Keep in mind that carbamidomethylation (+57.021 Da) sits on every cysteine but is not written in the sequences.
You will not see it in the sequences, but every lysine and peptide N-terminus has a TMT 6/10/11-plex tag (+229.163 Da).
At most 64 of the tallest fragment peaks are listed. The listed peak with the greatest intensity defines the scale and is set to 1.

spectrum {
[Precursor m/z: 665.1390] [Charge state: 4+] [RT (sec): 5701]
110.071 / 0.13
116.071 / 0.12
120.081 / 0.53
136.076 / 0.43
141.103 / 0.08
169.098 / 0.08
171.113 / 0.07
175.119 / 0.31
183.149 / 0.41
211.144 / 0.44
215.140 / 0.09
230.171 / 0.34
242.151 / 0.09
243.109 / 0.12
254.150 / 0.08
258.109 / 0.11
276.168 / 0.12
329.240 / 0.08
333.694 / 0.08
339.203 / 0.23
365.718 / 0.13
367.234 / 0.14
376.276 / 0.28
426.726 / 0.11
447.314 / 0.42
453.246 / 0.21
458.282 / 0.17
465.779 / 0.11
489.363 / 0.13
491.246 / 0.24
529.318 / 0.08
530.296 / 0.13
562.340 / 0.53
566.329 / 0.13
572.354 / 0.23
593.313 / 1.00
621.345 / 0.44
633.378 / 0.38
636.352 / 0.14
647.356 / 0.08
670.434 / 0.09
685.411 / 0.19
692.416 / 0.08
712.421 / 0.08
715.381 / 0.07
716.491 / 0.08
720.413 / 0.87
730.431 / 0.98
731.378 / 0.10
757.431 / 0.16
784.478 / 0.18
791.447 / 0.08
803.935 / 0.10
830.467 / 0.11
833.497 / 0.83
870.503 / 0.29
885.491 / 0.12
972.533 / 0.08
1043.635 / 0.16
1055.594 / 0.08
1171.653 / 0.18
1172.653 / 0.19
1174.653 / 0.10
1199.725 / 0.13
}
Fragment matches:
  136.076 Y immonium
  141.103 internal-PA-28
  169.098 internal-PA
  183.149 internal-LP-28
  211.144 internal-LP
  230.171 cleaved tag
  242.151 internal-LQ
  243.109 internal-QN
  258.109 internal-AN(+0.98)A
  329.240 b1
  339.203 internal-PLQ
  365.718 y5^2
  367.234 internal-PLVG
  376.276 y1
  447.314 y2
  453.246 internal-PLQN
  458.282 b2
  530.296 internal-PLVGY
  562.340 y3
  566.329 internal-PLQNL
  621.345 b3
  633.378 y4
  692.416 a4
  720.413 b4
  730.431 y5
  833.497 b5
  1043.635 b7
  1199.725 b9
Plausible peptides: {"VEYVLPLVGYPLQNLPAN(+0.98)AK": "99%"}
Modified residues: deamidation on N18; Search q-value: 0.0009; Protein: NAD(P)H-quinone oxidoreductase subunit N (ndhN, Q31L05); Residues: 85-104; Species: Synechococcus elongatus

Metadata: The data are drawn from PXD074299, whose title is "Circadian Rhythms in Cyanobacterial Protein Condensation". Sample origin: Synechococcus elongatus PCC 7942 = FACHB-805. Recorded for this sample: strain: PCC 7942; time: dawn; extract: soluble supernatant fraction. Digestion: trypsin. Instrument: Orbitrap Fusion Lumos, HCD.